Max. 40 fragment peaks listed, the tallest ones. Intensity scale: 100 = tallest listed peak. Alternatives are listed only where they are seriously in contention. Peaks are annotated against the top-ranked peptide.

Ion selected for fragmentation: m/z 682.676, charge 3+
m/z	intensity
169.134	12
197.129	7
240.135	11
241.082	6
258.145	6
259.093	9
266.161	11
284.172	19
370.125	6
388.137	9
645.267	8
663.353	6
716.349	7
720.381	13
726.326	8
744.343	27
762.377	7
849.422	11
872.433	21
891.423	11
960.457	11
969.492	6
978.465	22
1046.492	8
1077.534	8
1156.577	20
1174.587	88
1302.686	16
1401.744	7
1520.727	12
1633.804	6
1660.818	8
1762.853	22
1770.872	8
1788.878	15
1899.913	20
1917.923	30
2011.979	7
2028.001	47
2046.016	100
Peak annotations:
y2	284.172
y5	663.353
y6	720.381
y7	849.422
y8	978.465
y9	1077.534
y10	1174.587
y11	1302.686
y12	1401.744
y15	1788.878
y16	1917.923
b2	258.145
b6	744.343
b7	872.433
b8	969.492
b13	1520.727
b14	1633.804
b15	1762.853
b16	1899.913
y2-H2O	266.161
y8-H2O	960.457
y10-H2O	1156.577
y15-H2O	1770.872
b2-H2O	240.135
b6-H2O	726.326
a6	716.349
prec	2046.016
int. PV-CO	169.134
int. PV	197.129
int. EE-H2O	241.082
int. EE	259.093
int. EEE-H2O	370.125
int. EEE	388.137
Possible sequences:
1. KEEEEVKPVEEGHLEHK (99%)
PTMs: none
Elemental formula: C88H140N24O32
Monoisotopic mass: 2045.0065 Da
Cleavages seen: 14 of 16
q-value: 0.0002
From protein: PH domain-containing protein (SMACR_00211, A0A8S9A1B3)
Observed mass: 2045.006 Da

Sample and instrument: The sample analysed here came from Sordaria macrospora. Experimental condition: material: mycelium; medium: Sordaria Westergaard's medium with 50 nM biotin and 40 mg/L arginine; time: 4 days growth; treatment: biotin boost 10 µM, 30 min; extract: biotin affinity purification (Strep-Tactin). The peptides come from proteins digested with trypsin. Analysis was carried out on Q Exactive HF. The peak lists were processed by MaxQuant, which moves fragments of known charge to their 1+ m/z.